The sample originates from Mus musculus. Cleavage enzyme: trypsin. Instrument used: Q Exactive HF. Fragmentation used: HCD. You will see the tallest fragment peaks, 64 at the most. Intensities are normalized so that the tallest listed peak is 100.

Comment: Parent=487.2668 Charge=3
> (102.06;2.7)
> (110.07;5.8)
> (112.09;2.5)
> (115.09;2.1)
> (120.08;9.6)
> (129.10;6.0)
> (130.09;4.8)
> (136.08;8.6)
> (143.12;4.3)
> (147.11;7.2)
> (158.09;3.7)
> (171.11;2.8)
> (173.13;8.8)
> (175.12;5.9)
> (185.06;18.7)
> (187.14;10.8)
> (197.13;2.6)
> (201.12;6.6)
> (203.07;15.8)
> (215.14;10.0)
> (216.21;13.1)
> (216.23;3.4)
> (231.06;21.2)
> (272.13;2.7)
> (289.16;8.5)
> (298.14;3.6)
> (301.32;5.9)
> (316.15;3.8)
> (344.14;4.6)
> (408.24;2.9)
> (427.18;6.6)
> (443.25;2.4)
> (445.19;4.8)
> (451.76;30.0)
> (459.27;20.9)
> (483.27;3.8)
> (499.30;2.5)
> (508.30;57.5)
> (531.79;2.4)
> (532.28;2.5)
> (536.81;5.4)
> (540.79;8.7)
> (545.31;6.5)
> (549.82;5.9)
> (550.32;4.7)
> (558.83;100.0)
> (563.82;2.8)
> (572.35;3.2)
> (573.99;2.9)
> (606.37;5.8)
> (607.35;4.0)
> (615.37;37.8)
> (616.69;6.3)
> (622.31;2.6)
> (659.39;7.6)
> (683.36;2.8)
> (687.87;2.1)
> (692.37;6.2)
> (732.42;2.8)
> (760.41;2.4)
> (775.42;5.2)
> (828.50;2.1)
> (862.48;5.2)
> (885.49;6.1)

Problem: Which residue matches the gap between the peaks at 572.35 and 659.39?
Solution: It works out to 87.04, which fits serine (S) (residue mass 87.03).

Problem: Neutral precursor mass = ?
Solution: Applying (m/z − 1.00728) × 3 yields 1458.779 Da.

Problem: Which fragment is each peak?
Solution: 175.12 is y1 +R; 289.16 is y3 +GG; 459.27 is y5 +GL; 572.35 is y6 +L; 659.39 is y7 +S; 408.24 is y8^2 +R; 451.76 is y9^2 +S; 508.30 is y10^2 +L; 558.83 is y11^2 +T; 615.37 is y12^2 +L; 231.06 is b2 +DD; 344.14 is b3 +L; 445.19 is b4 +T; 158.09 is y1-17; 272.13 is y3-17; 885.49 is y9-17; 499.30 is y10-18^2; 549.82 is y11-18^2; 550.32 is y11-17^2; 606.37 is y12-18^2; 427.18 is b4-18; 203.07 is a2; 316.15 is a3; 143.12 is int LG-28; 171.11 is int LG; 173.13 is int LS-28; 187.14 is int LT-28; 197.13 is int LT-18; 201.12 is int LS; 215.14 is int LT; 112.09 is imm R-17

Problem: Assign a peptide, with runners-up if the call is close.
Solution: DDLTLSRSLGLGGR - 99%

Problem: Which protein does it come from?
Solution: Microtubule-associated protein 2 (Map2, P20357), residues 680 to 693.